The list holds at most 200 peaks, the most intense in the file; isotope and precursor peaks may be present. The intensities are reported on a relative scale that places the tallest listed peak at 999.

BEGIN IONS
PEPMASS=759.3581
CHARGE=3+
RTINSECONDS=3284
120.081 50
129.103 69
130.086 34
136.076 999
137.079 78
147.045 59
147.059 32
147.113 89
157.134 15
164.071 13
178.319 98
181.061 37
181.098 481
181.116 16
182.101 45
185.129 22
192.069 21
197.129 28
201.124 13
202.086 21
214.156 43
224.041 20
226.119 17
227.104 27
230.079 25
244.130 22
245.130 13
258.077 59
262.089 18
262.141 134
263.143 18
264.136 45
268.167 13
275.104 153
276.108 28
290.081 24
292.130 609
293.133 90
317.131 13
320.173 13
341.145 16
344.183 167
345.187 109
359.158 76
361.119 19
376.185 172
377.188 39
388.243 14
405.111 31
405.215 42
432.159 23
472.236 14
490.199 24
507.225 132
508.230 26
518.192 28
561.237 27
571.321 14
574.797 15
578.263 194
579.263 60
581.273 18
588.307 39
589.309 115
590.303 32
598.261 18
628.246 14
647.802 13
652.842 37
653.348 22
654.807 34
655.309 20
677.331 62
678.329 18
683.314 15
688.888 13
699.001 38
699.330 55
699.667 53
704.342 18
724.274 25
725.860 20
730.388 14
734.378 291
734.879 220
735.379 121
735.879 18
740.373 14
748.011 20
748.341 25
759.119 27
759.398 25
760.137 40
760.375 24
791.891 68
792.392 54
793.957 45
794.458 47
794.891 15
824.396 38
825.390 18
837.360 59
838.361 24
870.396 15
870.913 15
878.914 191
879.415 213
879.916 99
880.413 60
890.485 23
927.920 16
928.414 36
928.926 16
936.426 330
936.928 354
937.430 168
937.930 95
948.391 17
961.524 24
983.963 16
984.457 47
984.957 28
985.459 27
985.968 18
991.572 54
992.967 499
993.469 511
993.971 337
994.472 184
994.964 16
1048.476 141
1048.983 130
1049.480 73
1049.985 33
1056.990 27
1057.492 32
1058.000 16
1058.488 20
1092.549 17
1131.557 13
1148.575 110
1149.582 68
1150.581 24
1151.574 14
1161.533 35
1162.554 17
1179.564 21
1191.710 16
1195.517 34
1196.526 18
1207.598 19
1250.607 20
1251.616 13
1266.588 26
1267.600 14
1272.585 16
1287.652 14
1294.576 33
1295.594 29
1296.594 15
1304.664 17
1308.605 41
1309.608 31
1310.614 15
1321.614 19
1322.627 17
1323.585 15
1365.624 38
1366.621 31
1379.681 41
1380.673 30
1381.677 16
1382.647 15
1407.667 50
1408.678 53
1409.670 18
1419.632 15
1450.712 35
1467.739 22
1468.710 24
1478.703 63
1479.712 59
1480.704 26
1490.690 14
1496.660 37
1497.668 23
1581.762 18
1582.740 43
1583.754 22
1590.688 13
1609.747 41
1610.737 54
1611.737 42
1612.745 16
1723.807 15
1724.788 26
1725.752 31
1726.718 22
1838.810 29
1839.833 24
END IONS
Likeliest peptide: YQIDC[Propionamide]DYRPGGLFVAMNDK - very strong, 99%
Calculated mass: 2275.0402 Da; Precursor mass error: +5.4 ppm; Share of listed intensity explained: 67%; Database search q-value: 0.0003; Precursor neutral mass: 2275.052 Da; Stretches of unproven order: P9-L12
Fragment ions: 120.081 -> immonium F; 129.103 -> y1-H2O; 130.086 -> y1-NH3; 136.076 -> immonium Y; 137.079 -> immonium Y 13C; 147.113 -> y1; 230.079 -> internal ND; 244.130 -> y2-H2O; 262.141 -> y2; 263.143 -> y2 13C; 264.136 -> a2; 275.104 -> b2-NH3; 276.108 -> b2-NH3 13C; 290.081 -> internal DC[Propionamide]; 292.130 -> b2; 293.133 -> b2 13C; 317.131 -> internal AMN; 320.173 -> internal YR; 359.158 -> y3-NH3; 361.119 -> internal MND; 376.185 -> y3; 377.188 -> y3 13C; 405.111 -> internal DC[Propionamide]D; 405.215 -> b3; 432.159 -> internal AMND; 490.199 -> y4-NH3; 507.225 -> y4; 508.230 -> y4 13C; 518.192 -> internal IDC[Propionamide]D; 561.237 -> y5-NH3; 574.797 -> y11++; 578.263 -> y5; 579.263 -> y5 13C; 652.842 -> y12++; 653.348 -> y12++ 13C; 677.331 -> y6; 678.329 -> y6 13C; 725.860 -> y13-NH3++; 734.378 -> y13++; 734.879 -> y13++ 13C; 735.379 -> y13++ 13C2; 735.879 -> y13++ 13C3; 791.891 -> y14++; 792.392 -> y14++ 13C; 824.396 -> y7; 870.396 -> y15-NH3++; 878.914 -> y15++; 879.415 -> y15++ 13C; 879.916 -> y15++ 13C2; 880.413 -> y15++ 13C3; 927.920 -> y16-NH3++; 936.426 -> y16++; 936.928 -> y16++ 13C; 937.430 -> y16++ 13C2; 937.930 -> y16++ 13C3; 983.963 -> y17-H2O++; 984.457 -> y17-NH3++; 984.957 -> y17-NH3++ 13C; 985.459 -> y17-NH3++ 13C2; 985.968 -> y17-NH3++ 13C3; 992.967 -> y17++; 993.469 -> y17++ 13C; 993.971 -> y17++ 13C2; 994.472 -> y17++ 13C3; 1048.476 -> y18-NH3++; 1048.983 -> y18-NH3++ 13C; 1049.480 -> y18-NH3++ 13C2; 1049.985 -> y18-NH3++ 13C3; 1056.990 -> y18++; 1057.492 -> y18++ 13C; 1058.000 -> y18++ 13C2; 1131.557 -> y11-NH3; 1148.575 -> y11; 1149.582 -> y11 13C; 1150.581 -> y11 13C2; 1151.574 -> y11 13C3; 1287.652 -> y12-NH3; 1450.712 -> y13-NH3; 1467.739 -> y13

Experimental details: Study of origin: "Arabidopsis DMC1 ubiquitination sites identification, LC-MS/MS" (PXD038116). The sample: organism: Arabidopsis thaliana; material: recombinant DMC1 protein purified from Escherichia coli; treatment: in vitro ubiquitination assay. Peptides were generated by digestion with trypsin. Acquisition was done on Orbitrap Fusion Lumos.